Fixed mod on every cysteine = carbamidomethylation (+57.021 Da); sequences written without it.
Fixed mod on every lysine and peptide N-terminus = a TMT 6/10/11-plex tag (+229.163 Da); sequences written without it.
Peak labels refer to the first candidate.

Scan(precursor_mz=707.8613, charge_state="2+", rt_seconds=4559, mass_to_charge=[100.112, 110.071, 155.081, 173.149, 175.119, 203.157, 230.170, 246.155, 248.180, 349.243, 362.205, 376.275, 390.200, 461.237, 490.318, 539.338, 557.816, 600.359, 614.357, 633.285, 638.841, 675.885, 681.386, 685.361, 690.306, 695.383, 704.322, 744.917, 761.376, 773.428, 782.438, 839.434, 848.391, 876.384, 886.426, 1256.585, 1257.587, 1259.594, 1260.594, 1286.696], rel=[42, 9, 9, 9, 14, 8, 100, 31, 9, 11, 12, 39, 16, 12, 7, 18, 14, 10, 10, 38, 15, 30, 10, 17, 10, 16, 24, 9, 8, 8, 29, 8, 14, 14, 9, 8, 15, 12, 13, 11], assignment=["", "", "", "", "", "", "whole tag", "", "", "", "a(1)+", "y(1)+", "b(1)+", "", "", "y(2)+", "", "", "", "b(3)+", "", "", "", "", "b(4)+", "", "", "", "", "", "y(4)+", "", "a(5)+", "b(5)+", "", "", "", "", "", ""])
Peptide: CQDGWYK
How sure: high
Modified residues: only the fixed ones; Elemental formula: C58[13C]8H97N13[15N]2O17S; Error: -2.6 ppm; From protein: E3 ubiquitin-protein ligase SH3RF1 (Sh3rf1, Q69ZI1); Measured neutral mass: 1413.708 Da; Stretches of unproven order: Q2-D3

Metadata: This one is from Mus musculus. enzyme=trypsin. Setup: Q Exactive, HCD.